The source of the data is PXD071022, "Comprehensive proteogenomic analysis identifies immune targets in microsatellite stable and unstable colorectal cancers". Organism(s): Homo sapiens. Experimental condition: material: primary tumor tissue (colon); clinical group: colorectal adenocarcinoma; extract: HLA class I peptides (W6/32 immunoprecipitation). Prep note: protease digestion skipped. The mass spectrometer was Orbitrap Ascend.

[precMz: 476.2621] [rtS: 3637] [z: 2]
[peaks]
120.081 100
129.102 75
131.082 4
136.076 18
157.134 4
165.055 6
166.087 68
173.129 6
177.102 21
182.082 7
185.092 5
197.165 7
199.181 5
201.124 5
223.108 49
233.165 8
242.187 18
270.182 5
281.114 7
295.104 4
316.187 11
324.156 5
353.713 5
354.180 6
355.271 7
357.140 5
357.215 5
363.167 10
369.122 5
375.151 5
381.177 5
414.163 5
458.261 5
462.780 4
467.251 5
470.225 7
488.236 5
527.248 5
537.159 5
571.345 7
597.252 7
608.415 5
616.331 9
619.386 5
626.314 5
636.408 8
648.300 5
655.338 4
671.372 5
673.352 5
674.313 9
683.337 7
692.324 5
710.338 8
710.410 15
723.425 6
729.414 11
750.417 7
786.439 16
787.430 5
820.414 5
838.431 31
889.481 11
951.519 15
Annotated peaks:
y(1): 166.087
y(2): 223.108
y(3): 324.156
y(4): 381.177
y(6): 597.252
y(7): 710.338
y(8): 838.431
b(2): 242.187
b(3): 355.271
b(5): 571.345
b(7): 729.414
b(8): 786.439
y(4)-H2O: 363.167
y(7)-H2O: 692.324
y(8)-H2O: 820.414
parent-H2O^2: 467.251
parent: 951.519
int. IS-CO: 173.129
int. IS: 201.124
int. SEGT: 375.151
int. KISE: 458.261
immonium F: 120.081
Plausible peptides: {"IKISEGTGF": "99%"}
Bonds covered: 7 of 8; Organism: Homo sapiens